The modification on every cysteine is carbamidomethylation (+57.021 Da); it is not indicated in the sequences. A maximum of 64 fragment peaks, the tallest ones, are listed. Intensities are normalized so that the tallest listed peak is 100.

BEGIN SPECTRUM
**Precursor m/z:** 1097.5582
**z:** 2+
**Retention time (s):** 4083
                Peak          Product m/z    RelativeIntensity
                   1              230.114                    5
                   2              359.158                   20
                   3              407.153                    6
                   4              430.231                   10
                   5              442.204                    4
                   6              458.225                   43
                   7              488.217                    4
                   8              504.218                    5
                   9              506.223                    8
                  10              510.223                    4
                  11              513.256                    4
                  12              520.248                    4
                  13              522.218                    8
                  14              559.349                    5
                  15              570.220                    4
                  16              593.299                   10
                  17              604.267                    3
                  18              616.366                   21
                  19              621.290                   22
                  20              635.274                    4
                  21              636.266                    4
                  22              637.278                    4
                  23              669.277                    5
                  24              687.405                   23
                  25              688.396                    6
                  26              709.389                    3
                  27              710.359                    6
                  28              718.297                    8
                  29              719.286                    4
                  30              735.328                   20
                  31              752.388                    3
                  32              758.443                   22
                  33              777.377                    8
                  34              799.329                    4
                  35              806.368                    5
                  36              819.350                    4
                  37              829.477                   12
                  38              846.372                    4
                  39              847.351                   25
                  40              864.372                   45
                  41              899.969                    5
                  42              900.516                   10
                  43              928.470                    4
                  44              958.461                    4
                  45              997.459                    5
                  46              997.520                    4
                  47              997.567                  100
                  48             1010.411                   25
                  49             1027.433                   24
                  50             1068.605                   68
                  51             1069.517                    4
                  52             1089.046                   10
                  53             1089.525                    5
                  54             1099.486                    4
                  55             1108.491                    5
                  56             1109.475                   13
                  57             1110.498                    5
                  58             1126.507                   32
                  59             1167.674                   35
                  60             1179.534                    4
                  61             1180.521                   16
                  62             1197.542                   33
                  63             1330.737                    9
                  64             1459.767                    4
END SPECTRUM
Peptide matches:
1) TQEVYNEYVAPAAAAGAEIVK (firm)
Elemental formula: C98H152N24O33
Precursor error: +3.0 ppm
Explained intensity: 83%
Cleavages seen: 15 of 20
Neutral mass: 2193.102 Da
Stretches of unproven order: T1-Q2, A17-K21
Marked peaks: b2 at 230.114 | b3 at 359.158 | internal YNE at 407.153 | a4 at 430.231 | b4 at 458.225 | internal EVYN at 506.223 | y5 at 559.349 | internal YNEY at 570.220 | b5-NH3 at 604.267 | y6 at 616.366 | b5 at 621.290 | y7 at 687.405 | b6-NH3 at 718.297 | b6 at 735.328 | y8 at 758.443 | y9 at 829.477 | b7-H2O at 846.372 | b7-NH3 at 847.351 | b7 at 864.372 | y10 at 900.516 | y11 at 997.567 | b8-NH3 at 1010.411 | b8 at 1027.433 | y12 at 1068.605 | parent-NH3++ at 1089.046 | b9-H2O at 1108.491 | b9-NH3 at 1109.475 | b9 at 1126.507 | y13 at 1167.674 | b10-H2O at 1179.534 | b10-NH3 at 1180.521 | b10 at 1197.542 | y14 at 1330.737 | y15 at 1459.767

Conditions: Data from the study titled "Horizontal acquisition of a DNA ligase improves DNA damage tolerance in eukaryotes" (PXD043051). Source organism: Adineta vaga. Experimental condition: material: whole animal soluble protein extract. Enzyme: trypsin. Instrument | timsTOF Pro.